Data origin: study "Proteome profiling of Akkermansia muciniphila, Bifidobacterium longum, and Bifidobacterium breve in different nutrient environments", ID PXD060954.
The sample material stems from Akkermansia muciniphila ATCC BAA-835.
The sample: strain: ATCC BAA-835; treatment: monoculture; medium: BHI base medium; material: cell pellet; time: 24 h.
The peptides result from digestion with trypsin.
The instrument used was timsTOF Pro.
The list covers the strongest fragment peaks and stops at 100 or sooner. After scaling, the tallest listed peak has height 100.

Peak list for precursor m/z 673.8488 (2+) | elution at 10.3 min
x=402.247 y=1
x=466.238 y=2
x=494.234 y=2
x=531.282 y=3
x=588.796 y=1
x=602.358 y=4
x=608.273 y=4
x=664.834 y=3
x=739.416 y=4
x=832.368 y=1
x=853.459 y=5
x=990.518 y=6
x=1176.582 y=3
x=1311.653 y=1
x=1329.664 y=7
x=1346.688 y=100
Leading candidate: GLDAHNHSIQVR, probability 0.65; else GLDAHNHSLQVR, probability 0.30
Mass alone cannot separate the I and L versions.
Measured neutral mass: 1345.683 Da
What each peak is (best match): y3 = 402.25, y5 = 602.36, y6 = 739.42, y7 = 853.46, y8 = 990.52, y9++ = 531.28, y10 = 1176.58, y10++ = 588.80, b5 = 494.23, b6 = 608.27, b8 = 832.37, a5 = 466.24, precursor-H2O++ = 664.83, precursor = 1346.69